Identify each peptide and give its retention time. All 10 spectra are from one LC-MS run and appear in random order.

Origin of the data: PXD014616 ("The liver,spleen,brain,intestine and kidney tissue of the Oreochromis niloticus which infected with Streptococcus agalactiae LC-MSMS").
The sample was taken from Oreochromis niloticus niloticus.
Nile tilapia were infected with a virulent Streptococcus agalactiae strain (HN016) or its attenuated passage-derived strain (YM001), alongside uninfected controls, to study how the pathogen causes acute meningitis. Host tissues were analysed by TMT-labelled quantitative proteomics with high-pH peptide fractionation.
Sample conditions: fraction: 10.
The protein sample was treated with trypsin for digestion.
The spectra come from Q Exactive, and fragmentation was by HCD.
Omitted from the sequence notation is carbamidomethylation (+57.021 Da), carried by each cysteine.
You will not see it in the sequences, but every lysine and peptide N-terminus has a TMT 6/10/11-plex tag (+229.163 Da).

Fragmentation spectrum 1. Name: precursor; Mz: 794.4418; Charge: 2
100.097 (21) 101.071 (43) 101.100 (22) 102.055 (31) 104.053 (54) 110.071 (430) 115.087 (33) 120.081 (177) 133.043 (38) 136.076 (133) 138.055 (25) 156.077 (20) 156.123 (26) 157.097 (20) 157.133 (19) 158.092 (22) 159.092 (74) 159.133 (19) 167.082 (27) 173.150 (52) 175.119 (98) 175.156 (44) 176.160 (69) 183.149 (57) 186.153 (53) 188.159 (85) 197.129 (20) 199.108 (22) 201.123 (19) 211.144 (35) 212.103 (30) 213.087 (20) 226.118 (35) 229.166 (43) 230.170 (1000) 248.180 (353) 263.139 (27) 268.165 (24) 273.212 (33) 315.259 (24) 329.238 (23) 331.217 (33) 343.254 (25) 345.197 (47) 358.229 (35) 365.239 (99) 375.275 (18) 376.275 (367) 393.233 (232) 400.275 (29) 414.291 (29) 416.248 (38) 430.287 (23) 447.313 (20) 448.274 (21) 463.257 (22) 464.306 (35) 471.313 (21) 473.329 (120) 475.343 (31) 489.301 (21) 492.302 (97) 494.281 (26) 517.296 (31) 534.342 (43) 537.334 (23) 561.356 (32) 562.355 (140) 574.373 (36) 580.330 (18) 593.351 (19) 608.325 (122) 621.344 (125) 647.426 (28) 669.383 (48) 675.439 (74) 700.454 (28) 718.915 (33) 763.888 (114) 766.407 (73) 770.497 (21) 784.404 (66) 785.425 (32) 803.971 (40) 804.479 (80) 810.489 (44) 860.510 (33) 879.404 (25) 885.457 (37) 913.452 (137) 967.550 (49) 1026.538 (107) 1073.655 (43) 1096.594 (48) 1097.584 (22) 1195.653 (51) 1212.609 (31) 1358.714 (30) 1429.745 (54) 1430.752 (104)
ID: YVEYELWK (99%)
Peak identities: tag ion = 230.170, y1 = 376.275, b1 = 393.233, y2 = 562.355, b5 = 913.452, imm Y = 136.076, b3 = 621.344, b6 = 1026.538, a1 = 365.239, b2 = 492.302, y4 = 804.479, y3 = 675.439, imm W = 159.092, b4-H2O = 766.407, b4 = 784.404, y7 = 1195.653, y5 = 967.550, y6 = 1096.594, a5 = 885.457, a2 = 464.306, b7 = 1212.609, imm E = 102.055, a3 = 593.351
Eluted at 74.8 min

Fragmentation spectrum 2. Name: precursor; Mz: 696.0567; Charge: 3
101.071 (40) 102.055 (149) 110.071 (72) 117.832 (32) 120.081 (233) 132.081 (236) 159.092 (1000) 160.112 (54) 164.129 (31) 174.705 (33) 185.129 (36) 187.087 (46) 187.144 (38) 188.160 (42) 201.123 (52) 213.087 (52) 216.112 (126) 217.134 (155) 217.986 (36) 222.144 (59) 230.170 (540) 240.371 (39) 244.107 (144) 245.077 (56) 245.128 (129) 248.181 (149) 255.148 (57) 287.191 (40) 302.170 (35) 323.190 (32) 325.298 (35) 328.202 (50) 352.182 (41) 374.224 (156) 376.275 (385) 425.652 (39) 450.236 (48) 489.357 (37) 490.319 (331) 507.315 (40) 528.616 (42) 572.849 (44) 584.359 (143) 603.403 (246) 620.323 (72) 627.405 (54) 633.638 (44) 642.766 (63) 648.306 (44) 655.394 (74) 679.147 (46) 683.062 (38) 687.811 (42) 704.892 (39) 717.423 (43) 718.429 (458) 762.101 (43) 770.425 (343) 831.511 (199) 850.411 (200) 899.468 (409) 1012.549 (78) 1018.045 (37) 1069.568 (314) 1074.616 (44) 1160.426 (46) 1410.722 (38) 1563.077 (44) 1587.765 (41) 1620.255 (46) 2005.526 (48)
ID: GSPLADEIGWLDLNK (99%)
Peak identities: imm W = 159.092, tag ion = 230.170, y4 = 718.429, b7 = 899.468, y1 = 376.275, b6 = 770.425, y2 = 490.319, b9 = 1069.568, y3 = 603.403, y5 = 831.511, b2 = 374.224, imm E = 102.055, internal GW = 244.107, b4 = 584.359, internal GW-CO = 216.112, b8 = 1012.549, b5 = 655.394, internal DE = 245.077, a5 = 627.405, y7 = 1074.616, b1 = 287.191, internal LA = 185.129
Eluted at 87.4 min

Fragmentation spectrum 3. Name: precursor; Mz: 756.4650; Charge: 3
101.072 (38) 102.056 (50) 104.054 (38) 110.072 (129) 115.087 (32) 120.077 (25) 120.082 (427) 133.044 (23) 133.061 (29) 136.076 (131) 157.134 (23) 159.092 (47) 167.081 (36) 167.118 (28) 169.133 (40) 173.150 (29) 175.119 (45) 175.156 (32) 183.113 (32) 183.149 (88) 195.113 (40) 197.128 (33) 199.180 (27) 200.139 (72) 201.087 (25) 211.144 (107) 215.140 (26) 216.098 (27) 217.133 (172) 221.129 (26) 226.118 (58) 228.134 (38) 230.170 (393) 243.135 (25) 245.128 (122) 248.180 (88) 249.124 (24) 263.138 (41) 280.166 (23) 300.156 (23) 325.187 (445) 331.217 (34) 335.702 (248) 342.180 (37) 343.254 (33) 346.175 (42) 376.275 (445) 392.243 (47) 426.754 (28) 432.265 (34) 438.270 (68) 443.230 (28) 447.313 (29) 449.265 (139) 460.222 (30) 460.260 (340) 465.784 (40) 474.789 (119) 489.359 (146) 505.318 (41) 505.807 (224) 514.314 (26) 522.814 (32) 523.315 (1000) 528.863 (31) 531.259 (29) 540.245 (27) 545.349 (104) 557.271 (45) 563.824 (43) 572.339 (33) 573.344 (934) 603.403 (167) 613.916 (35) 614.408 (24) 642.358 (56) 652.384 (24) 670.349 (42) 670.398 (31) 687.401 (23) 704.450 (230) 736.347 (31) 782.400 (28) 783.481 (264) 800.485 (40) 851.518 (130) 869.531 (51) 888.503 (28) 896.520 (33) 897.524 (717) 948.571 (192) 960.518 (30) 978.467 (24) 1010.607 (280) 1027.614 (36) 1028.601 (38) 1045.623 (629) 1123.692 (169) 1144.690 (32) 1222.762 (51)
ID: TEIPLNLLVPPFTNIK (99%)
Peak identities: y7^2 = 523.315, b3 = 573.344, b6 = 897.524, y7 = 1045.623, y1 = 376.275, internal PLN = 325.187, imm F = 120.082, tag ion = 230.170, b2 = 460.260, b7 = 1010.607, b5 = 783.481, y4 = 704.450, y6 = 948.571, internal PF-CO = 217.133, b8 = 1123.692, y3 = 603.403, y2 = 489.359, y5 = 851.518, internal PF = 245.128, y6^2 = 474.789, internal IP = 211.144, a3 = 545.349, internal IP-CO = 183.149, internal LN-CO = 200.139, internal IPLN = 438.270, b9 = 1222.762, a6 = 869.531, imm E = 102.056, internal PPFTN = 557.271, internal PFT = 346.175, internal PP = 195.113, internal VP-CO = 169.133, y6-H2O^2 = 465.784, y7-NH3 = 1028.601, internal LN = 228.134, internal PPF = 342.180, y7-H2O = 1027.614, b1 = 331.217, a2 = 432.265, internal VP = 197.128, y8 = 1144.690, b4 = 670.398, internal PP-CO = 167.118, internal PPFT = 443.230, internal TN = 216.098, internal FT-CO = 221.129, internal EI-CO = 215.140, y7-H2O^2 = 514.314, internal EI = 243.135, b4-H2O = 652.384, internal FT = 249.124
Eluted at 90.2 min

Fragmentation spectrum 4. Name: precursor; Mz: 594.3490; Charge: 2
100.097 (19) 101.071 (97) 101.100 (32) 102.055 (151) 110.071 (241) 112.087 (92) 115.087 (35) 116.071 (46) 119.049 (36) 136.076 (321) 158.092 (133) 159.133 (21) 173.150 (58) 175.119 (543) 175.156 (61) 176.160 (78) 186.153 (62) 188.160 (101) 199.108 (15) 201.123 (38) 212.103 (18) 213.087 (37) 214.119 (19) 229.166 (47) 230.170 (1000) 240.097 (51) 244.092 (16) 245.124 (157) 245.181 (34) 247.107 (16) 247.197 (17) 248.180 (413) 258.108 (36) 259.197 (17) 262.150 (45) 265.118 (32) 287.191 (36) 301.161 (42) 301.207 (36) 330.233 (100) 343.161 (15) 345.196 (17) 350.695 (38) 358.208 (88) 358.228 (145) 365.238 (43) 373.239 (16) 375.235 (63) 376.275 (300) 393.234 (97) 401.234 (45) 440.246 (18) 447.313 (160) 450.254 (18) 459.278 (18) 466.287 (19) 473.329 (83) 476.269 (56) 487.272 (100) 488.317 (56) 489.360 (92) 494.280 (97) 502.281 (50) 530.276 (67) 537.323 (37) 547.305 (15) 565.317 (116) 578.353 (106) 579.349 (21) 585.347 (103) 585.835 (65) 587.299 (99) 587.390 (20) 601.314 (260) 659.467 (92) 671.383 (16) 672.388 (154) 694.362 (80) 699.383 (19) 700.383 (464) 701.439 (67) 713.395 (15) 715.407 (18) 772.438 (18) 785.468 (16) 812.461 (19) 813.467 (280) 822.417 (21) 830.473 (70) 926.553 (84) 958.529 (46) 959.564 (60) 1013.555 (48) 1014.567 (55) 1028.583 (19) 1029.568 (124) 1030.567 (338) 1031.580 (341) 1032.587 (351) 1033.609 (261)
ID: QENVLLSR (99%)
Peak identities: tag ion = 230.170, y1 = 175.119, b4 = 700.383, b5 = 813.467, b3 = 601.314, y2-NH3 = 245.124, a4 = 672.388, imm E = 102.055, b1 = 358.228, y1-NH3 = 158.092, precursor-H2O^2 = 585.347, a1 = 330.233, b2 = 487.272, imm Q = 101.071, imm R-NH3 = 112.087, y3-NH3 = 358.208, b6 = 926.553, y7 = 830.473, precursor-NH3^2 = 585.835, y3 = 375.235, y4 = 488.317, y2 = 262.150, y5 = 587.390, y7-H2O = 812.461, a2 = 459.278, a5 = 785.468, internal ENV = 343.161
Eluted at 37.9 min

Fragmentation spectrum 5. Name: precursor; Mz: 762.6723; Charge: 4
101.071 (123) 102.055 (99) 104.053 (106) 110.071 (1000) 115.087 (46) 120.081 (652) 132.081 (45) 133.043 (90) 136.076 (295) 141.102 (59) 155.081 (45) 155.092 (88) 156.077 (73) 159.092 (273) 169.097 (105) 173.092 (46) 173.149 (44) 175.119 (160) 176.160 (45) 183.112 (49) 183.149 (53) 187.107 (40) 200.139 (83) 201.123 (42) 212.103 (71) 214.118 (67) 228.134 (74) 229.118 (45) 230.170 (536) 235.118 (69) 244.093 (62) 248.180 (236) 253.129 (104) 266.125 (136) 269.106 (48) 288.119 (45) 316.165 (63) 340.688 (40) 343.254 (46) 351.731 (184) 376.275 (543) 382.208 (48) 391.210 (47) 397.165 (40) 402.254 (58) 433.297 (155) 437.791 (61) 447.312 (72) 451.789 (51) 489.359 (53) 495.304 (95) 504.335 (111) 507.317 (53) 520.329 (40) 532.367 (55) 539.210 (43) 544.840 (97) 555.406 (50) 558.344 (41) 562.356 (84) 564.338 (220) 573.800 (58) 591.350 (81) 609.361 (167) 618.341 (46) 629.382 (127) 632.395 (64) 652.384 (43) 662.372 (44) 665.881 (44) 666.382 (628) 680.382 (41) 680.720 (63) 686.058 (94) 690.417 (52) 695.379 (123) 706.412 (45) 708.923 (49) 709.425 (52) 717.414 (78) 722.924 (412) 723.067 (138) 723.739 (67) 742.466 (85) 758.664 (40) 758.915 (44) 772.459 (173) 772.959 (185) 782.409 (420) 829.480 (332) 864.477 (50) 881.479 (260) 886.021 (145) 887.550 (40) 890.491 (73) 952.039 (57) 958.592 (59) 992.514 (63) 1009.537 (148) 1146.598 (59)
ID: KDTVSVENIVNLMHQVSMGMK (99%)
Peak identities: imm H = 110.071, b8^2 = 666.382, y1 = 376.275, tag ion = 230.170, y5 = 782.409, b9^2 = 722.924, b11^2 = 829.480, y6 = 881.479, y3 = 564.338, b10^2 13C = 772.959, b2^2 = 351.731, b10^2 = 772.459, b7^2 = 609.361, y7 = 1009.537, b12^2 = 886.021, b15^3 = 723.067, internal HQ = 266.125, y4 = 695.379, imm Q = 101.071, imm M = 104.053, internal VS-H2O = 169.097, imm E = 102.055, b6^2 = 544.840, b5^2 = 495.304, internal NI-CO = 200.139, internal NI = 228.134, internal VN = 214.118, y7-NH3 = 992.514, b14^3 13C = 680.720, internal EN = 244.093, y8 = 1146.598, b3^2 = 402.254, y8^2 = 573.800, y2 = 507.317, b4^2 = 451.789, internal TV-H2O = 183.112, internal MH = 269.106, internal VE = 229.118, internal TV = 201.123, b14^3 = 680.382, internal VS = 187.107, internal MHQ = 397.165
Eluted at 88.1 min

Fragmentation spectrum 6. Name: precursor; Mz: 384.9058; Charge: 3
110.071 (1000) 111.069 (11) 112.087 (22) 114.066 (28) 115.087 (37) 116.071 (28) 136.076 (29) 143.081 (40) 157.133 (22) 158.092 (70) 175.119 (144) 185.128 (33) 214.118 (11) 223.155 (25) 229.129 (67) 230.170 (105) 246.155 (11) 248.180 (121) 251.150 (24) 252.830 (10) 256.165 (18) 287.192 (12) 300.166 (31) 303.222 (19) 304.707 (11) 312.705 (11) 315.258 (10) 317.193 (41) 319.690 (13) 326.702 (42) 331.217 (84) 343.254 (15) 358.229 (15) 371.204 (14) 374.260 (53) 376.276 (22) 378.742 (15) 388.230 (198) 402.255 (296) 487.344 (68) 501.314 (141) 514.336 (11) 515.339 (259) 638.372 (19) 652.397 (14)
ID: TAIHLAAAR (99%)
Peak identities: imm H = 110.071, b2 = 402.255, b3 = 515.339, y4 = 388.230, y1 = 175.119, y5 = 501.314, tag ion = 230.170, b1 = 331.217, y1-NH3 = 158.092, a3 = 487.344, y2-NH3 = 229.129, a2 = 374.260, b4^2 = 326.702, y3 = 317.193, internal AA = 143.081, internal AA-CO = 115.087, internal AI = 185.128, y3-NH3 = 300.166, internal IH-CO = 223.155, internal IH = 251.150, imm R-NH3 = 112.087, internal AI-CO = 157.133, y6 = 638.372, a1 = 303.222, internal LAA = 256.165, y4-NH3 = 371.204, b4 = 652.397, y6^2 = 319.690, y2 = 246.155, internal AAA = 214.118
Eluted at 25.5 min

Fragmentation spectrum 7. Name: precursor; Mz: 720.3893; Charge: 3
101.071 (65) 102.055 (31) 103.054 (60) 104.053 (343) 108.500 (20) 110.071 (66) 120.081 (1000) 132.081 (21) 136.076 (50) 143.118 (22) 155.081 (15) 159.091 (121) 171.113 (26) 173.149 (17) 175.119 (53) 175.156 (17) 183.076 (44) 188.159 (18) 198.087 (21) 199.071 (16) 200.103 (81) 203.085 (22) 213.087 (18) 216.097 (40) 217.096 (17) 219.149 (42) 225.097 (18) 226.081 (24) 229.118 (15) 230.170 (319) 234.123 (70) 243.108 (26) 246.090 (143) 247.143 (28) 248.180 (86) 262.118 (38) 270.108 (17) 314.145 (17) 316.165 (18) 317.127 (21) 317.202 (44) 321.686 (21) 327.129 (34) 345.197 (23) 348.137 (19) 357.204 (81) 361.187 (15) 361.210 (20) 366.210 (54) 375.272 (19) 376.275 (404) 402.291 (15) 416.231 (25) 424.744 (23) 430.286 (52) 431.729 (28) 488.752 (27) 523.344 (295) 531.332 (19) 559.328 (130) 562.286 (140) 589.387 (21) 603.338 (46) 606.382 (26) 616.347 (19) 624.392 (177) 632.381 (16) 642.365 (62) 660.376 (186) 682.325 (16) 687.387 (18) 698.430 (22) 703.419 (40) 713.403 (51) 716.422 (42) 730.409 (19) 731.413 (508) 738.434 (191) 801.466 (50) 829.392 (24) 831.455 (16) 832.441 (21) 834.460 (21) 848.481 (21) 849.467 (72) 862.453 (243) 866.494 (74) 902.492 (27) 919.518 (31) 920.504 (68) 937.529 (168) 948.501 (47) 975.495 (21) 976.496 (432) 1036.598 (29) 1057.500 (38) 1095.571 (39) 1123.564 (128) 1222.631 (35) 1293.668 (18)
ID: SLETAMNFVAQNTFK (99%)
Peak identities: imm F = 120.081, b5 = 731.413, b7 = 976.496, y1 = 376.275, imm M = 104.053, tag ion = 230.170, y2 = 523.344, b6 = 862.453, y4 = 738.434, b4 = 660.376, y3 = 624.392, y6 = 937.529, internal MN = 246.090, b3 = 559.328, b8 = 1123.564, internal AQ = 200.103, y5 = 866.494, y5-NH3 = 849.467, internal NF-CO = 234.123, y6-NH3 = 920.504, imm Q = 101.071, b4-H2O = 642.365, b2 = 430.286, b5-H2O = 713.403, a7 = 948.501, b1 = 317.202, internal FV-CO = 219.149, internal NT = 216.097, a5 = 703.419, a8 = 1095.571, internal NF = 262.118, b9 = 1222.631, y6-H2O = 919.518, imm E = 102.055, y7 = 1036.598, internal FV = 247.143, internal QN = 243.108, internal VA = 171.113, y3-H2O = 606.382, y5-H2O^2 = 424.744, internal AM = 203.085, internal VA-CO = 143.118, a6 = 834.460, y5-H2O = 848.481, internal NT-H2O = 198.087, internal AMN = 317.127, y4-NH3^2 = 361.210, a3 = 531.332, b10 = 1293.668, internal AQN = 314.145, a4 = 632.381, internal NFV = 361.187, a2 = 402.291
Eluted at 87.2 min

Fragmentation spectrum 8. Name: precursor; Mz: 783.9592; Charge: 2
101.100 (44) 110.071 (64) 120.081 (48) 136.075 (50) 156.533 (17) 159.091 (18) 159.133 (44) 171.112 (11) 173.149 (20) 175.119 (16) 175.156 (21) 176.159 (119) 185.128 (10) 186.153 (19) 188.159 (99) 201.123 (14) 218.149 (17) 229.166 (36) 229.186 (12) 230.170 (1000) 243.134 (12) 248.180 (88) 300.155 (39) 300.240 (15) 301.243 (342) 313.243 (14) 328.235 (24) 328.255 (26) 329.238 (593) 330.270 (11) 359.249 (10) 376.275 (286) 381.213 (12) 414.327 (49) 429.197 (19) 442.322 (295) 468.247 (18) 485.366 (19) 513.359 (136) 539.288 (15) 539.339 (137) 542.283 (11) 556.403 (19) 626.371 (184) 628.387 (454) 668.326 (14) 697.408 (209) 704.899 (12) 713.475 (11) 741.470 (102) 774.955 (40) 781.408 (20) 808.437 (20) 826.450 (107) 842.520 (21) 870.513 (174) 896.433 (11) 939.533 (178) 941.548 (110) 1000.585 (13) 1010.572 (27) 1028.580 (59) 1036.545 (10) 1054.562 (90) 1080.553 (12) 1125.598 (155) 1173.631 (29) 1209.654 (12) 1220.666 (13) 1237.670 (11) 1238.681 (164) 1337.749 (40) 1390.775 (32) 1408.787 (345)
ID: VIADLEASYK (99%)
Peak identities: tag ion = 230.170, b1 = 329.238, b4 = 628.387, a1 = 301.243, b2 = 442.322, y1 = 376.275, y4 = 697.408, y3 = 626.371, y6 = 939.533, b6 = 870.513, y9 = 1238.681, y8 = 1125.598, y2 = 539.339, b3 = 513.359, b7 = 941.548, y5 = 826.450, b5 = 741.470, y7 = 1054.562, b8 = 1028.580, imm Y = 136.075, a2 = 414.327, precursor-H2O^2 = 774.955, internal IAD = 300.155, b9-H2O = 1173.631, b8-H2O = 1010.572, a6 = 842.520, y5-H2O = 808.437, a3 = 485.366, internal ADLE = 429.197, a8 = 1000.585, y9-H2O = 1220.666, internal LE = 243.134, a5 = 713.475, internal IA = 185.128, y1-NH3 = 359.249, y7-H2O = 1036.545
Eluted at 72.0 min

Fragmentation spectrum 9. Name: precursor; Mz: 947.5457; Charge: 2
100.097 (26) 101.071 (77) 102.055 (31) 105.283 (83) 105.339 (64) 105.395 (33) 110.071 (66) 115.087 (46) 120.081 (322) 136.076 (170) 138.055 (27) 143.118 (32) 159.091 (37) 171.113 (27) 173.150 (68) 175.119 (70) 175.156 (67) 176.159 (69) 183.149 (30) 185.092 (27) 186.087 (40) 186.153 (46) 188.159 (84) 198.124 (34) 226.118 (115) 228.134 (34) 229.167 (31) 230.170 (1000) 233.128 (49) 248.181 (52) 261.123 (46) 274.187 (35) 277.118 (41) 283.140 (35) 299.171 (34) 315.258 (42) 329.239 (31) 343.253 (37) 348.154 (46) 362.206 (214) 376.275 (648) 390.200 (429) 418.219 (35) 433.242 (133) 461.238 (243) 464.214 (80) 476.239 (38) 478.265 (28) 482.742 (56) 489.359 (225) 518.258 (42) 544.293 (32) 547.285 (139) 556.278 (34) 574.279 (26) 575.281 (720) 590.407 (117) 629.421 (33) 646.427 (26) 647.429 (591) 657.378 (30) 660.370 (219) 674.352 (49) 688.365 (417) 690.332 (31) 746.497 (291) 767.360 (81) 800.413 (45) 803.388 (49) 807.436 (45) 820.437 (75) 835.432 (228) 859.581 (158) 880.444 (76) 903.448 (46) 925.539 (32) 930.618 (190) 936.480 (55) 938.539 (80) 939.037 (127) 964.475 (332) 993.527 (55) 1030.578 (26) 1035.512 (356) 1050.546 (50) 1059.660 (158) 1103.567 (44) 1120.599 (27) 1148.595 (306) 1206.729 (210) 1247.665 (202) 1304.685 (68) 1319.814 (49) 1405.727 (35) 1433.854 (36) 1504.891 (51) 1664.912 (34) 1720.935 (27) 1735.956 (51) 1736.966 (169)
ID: CANIFEALVGTLK (99%)
Peak identities: tag ion = 230.170, b3 = 575.281, y1 = 376.275, y4 = 647.429, b1 = 390.200, b4 = 688.365, b7 = 1035.512, b6 = 964.475, imm F = 120.081, b8 = 1148.595, y5 = 746.497, b2 = 461.238, b5 = 835.432, y2 = 489.359, a4 = 660.370, a1 = 362.206, y9 = 1206.729, b9 = 1247.665, y7 = 930.618, y6 = 859.581, y8 = 1059.660, a3 = 547.285, a2 = 433.242, precursor-NH3^2 = 939.037, y3 = 590.407, precursor-H2O^2 = 938.539, b10 = 1304.685, a6 = 936.480, y12 = 1504.891, y10 = 1319.814, internal FEA = 348.154, a5 = 807.436, internal FE = 277.118, internal AN = 186.087, y11 = 1433.854, b11 = 1405.727, internal NI = 228.134, internal ANI = 299.171, y4-H2O = 629.421, imm E = 102.055, a8 = 1120.599
Eluted at 91.1 min

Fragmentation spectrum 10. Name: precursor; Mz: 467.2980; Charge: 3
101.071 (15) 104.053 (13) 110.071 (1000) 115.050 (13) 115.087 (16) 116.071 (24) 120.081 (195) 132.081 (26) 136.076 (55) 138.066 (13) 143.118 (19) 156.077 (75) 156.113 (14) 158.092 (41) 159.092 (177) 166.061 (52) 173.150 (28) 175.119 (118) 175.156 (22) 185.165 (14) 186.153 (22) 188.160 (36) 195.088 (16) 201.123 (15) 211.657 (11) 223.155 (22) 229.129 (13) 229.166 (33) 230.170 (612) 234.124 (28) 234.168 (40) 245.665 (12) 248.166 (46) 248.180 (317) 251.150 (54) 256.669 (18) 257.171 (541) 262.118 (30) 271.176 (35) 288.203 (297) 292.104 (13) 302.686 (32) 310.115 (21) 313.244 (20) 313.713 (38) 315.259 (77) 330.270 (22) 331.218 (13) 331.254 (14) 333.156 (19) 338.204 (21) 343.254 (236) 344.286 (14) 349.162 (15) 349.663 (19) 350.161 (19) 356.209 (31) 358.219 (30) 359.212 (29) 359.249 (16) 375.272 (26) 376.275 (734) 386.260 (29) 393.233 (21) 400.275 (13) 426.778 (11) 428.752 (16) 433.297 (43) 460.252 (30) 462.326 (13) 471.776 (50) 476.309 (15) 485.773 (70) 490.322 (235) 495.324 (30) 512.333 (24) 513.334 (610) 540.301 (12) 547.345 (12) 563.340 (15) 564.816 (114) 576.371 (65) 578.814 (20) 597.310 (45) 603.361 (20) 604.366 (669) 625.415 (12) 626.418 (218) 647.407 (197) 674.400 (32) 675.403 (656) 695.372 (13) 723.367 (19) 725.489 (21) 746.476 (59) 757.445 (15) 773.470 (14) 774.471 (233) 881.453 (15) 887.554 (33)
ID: LFNAVIHK (99%)
Peak identities: imm H = 110.071, y1 = 376.275, b3 = 604.366, b4 = 675.403, tag ion = 230.170, y2 = 513.334, y2^2 = 257.171, b1 = 343.254, b2 = 490.322, b5 = 774.471, y3 = 626.418, a4 = 647.407, imm F = 120.081, a1 = 315.259, a3 = 576.371, a5 = 746.476, internal IH = 251.150, y3^2 = 313.713, b6 = 887.554, y2-H2O = 495.324, internal FN = 262.118, internal FN-CO = 234.124, internal IH-CO = 223.155, y4 = 725.489, internal FNA = 333.156, y1-NH3 = 359.249, b5-NH3 = 757.445, a2 = 462.326
Eluted at 56.7 min